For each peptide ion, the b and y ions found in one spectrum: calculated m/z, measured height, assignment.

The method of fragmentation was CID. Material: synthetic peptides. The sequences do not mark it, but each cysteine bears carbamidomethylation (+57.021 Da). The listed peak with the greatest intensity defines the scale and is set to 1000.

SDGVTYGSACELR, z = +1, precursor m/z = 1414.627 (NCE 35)
417.246 ... 2 y3, 577.276 ... 4 y4, 623.267 ... 2 b6, 648.313 ... 7 y5, 735.345 ... 6 y6
767.321 ... 2 b8, 792.367 ... 4 y7, 838.358 ... 4 b9, 955.430 ... 16 y8, 998.388 ... 1 b10
1056.478 ... 7 y9, 1127.431 ... 3 b11, 1155.546 ... 3 y10, 1212.568 ... 1000 y11, 1240.515 ... 5 b12
1327.595 ... 3 y12

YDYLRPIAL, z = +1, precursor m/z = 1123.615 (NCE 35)
413.276 ... 23 y4, 442.161 ... 25 b3, 555.245 ... 9 b4, 569.377 ... 11 y5, 682.461 ... 11 y6
711.346 ... 138 b5, 808.399 ... 2 b6, 845.524 ... 1000 y7, 921.483 ... 12 b7, 960.551 ... 5 y8
992.520 ... 52 b8

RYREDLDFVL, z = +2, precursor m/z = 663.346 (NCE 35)
231.170 ... 13 y2, 320.172 ... 7 b2, 360.675 ... 297 b5²⁺, 378.239 ... 4 y3, 417.217 ... 31 b6²⁺
474.730 ... 1000 b7²⁺, 476.273 ... 64 b3, 493.266 ... 4 y4, 548.265 ... 160 b8²⁺, 585.295 ... 14 y9²⁺
597.799 ... 202 b9²⁺, 605.315 ... 13 b4, 606.350 ... 183 y5, 720.342 ... 61 b5, 721.377 ... 19 y6
833.426 ... 8 b6, 948.453 ... 9 b7, 1006.520 ... 4 y8, 1095.522 ... 3 b8, 1169.584 ... 16 y9
1194.590 ... 2 b9

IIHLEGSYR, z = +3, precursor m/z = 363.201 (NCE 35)
169.595 ... 14 y2²⁺, 175.119 ... 82 y1, 182.621 ... 9 b3²⁺, 213.111 ... 94 y3²⁺, 227.175 ... 85 b2
239.163 ... 47 b4²⁺, 241.622 ... 111 y4²⁺, 303.684 ... 466 b5²⁺, 306.143 ... 14 y5²⁺, 332.195 ... 84 b6²⁺
338.182 ... 340 y2, 362.685 ... 1 y6²⁺, 364.234 ... 43 b3, 425.214 ... 162 y3, 457.243 ... 6 b8²⁺
477.318 ... 88 b4, 482.236 ... 1000 y4, 606.361 ... 100 b5, 611.278 ... 164 y5, 663.382 ... 37 b6
724.362 ... 249 y6, 750.414 ... 9 b7, 861.421 ... 1 y7

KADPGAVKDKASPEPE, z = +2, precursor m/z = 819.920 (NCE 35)
245.113 ... 105 y2, 315.166 ... 373 b3, 374.156 ... 3 y3, 384.224 ... 3 b8²⁺, 412.219 ... 5 b4
469.241 ... 5 b5, 471.209 ... 56 y4, 505.785 ... 5 b10²⁺, 540.278 ... 53 b6, 541.304 ... 16 b11²⁺
550.285 ... 20 y10²⁺, 558.241 ... 45 y5, 584.820 ... 7 b12²⁺, 585.804 ... 7 y11²⁺, 614.314 ... 11 y12²⁺
629.278 ... 11 y6, 633.346 ... 10 b13²⁺, 639.346 ... 67 b7, 662.841 ... 707 y13²⁺, 697.867 ... 376 b14²⁺
720.354 ... 57 y14²⁺, 746.394 ... 64 b15²⁺, 755.873 ... 85 y15²⁺, 757.373 ... 136 y7, 767.441 ... 60 b8
872.400 ... 69 y8, 882.468 ... 82 b9, 1000.495 ... 117 y9, 1010.563 ... 37 b10, 1081.600 ... 140 b11
1099.563 ... 59 y10, 1168.632 ... 160 b12, 1170.600 ... 18 y11, 1227.622 ... 11 y12, 1265.685 ... 7 b13
1324.674 ... 1000 y13, 1394.727 ... 108 b14, 1439.701 ... 4 y14, 1491.780 ... 1 b15, 1510.738 ... 3 y15

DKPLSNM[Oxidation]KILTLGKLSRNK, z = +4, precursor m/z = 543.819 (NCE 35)
171.095 ... 16 b3²⁺, 206.462 ... 4 y5³⁺, 209.132 ... 295 y3²⁺, 244.129 ... 253 b2, 249.161 ... 16 y6³⁺
252.648 ... 16 y4²⁺, 261.156 ... 35 y2, 268.168 ... 18 y7³⁺, 271.153 ... 20 b5²⁺, 309.190 ... 134 y5²⁺
328.174 ... 24 b6²⁺, 339.545 ... 21 y9³⁺, 341.182 ... 29 b3, 348.523 ... 22 b9³⁺, 373.238 ... 40 y6²⁺
377.240 ... 32 y10³⁺, 386.218 ... 44 b10³⁺, 401.692 ... 75 b7²⁺, 401.748 ... 75 y7²⁺, 414.935 ... 91 y11³⁺
417.257 ... 51 y3, 419.901 ... 12 b11³⁺, 454.266 ... 61 b4, 458.290 ... 73 y8²⁺, 465.739 ... 84 b8²⁺
476.602 ... 82 b13³⁺, 504.289 ... 282 y4, 506.645 ... 345 y13³⁺, 508.814 ... 296 y9²⁺, 519.301 ... 313 b14³⁺
522.281 ... 407 b9²⁺, 544.659 ... 13 y14³⁺, 556.995 ... 170 b15³⁺, 565.356 ... 496 y10²⁺, 573.670 ... 393 y15³⁺
578.823 ... 45 b10²⁺, 586.006 ... 94 b16³⁺, 611.364 ... 219 y16³⁺, 617.373 ... 588 y5, 629.347 ... 246 b11²⁺
638.040 ... 1000 b17³⁺, 655.341 ... 146 b6, 685.889 ... 207 b12²⁺, 685.946 ... 207 y12²⁺, 686.414 ... 227 y18³⁺
714.400 ... 156 b13²⁺, 745.468 ... 79 y6, 759.463 ... 186 y13²⁺, 778.447 ... 147 b14²⁺, 802.376 ... 125 b7
802.489 ... 125 y7, 816.485 ... 71 y14²⁺, 834.990 ... 48 b15²⁺, 860.001 ... 489 y15²⁺, 878.505 ... 15 b16²⁺
915.573 ... 29 y8, 916.543 ... 72 y16²⁺, 930.471 ... 23 b8, 956.556 ... 22 b17²⁺, 965.069 ... 10 y17²⁺
1013.578 ... 4 b18²⁺, 1016.621 ... 17 y9, 1043.555 ... 5 b9, 1129.705 ... 10 y10, 1156.639 ... 3 b10
1242.789 ... 1 y11, 1257.687 ... 3 b11, 1427.793 ... 1 b13, 1517.920 ... 1 y13

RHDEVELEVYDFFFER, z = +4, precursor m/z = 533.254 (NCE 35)
175.119 ... 46 y1, 180.084 ... 2 b4³⁺, 205.101 ... 30 b3²⁺, 213.107 ... 8 b5³⁺, 226.119 ... 36 y3²⁺
256.121 ... 14 b6³⁺, 294.167 ... 10 b2, 299.653 ... 139 y4²⁺, 304.162 ... 108 y2, 319.156 ... 13 b5²⁺
336.830 ... 9 b8³⁺, 369.852 ... 39 b9³⁺, 373.187 ... 152 y5²⁺, 383.678 ... 28 b6²⁺, 409.194 ... 110 b3
424.207 ... 117 b10³⁺, 440.220 ... 127 b7²⁺, 451.230 ... 535 y3, 462.549 ... 127 b11³⁺, 504.741 ... 713 b8²⁺
512.232 ... 591 y7²⁺, 538.237 ... 6 b4, 554.275 ... 666 b9²⁺, 560.595 ... 145 b13³⁺, 561.766 ... 540 y8²⁺
598.298 ... 382 y4, 609.618 ... 82 b14³⁺, 626.288 ... 168 y9²⁺, 635.807 ... 188 b10²⁺, 637.305 ... 24 b5
652.632 ... 71 b15³⁺, 682.830 ... 25 y10²⁺, 693.320 ... 1000 b11²⁺, 745.367 ... 126 y5, 747.351 ... 25 y11²⁺
766.854 ... 748 b12²⁺, 840.389 ... 128 b13²⁺, 860.394 ... 81 y6, 861.406 ... 84 y13²⁺, 879.432 ... 6 b7
913.923 ... 10 b14²⁺, 987.449 ... 9 y15²⁺, 1008.474 ... 19 b8, 1023.457 ... 20 y7, 1107.543 ... 3 b9
1122.526 ... 2 y8, 1385.633 ... 1 b11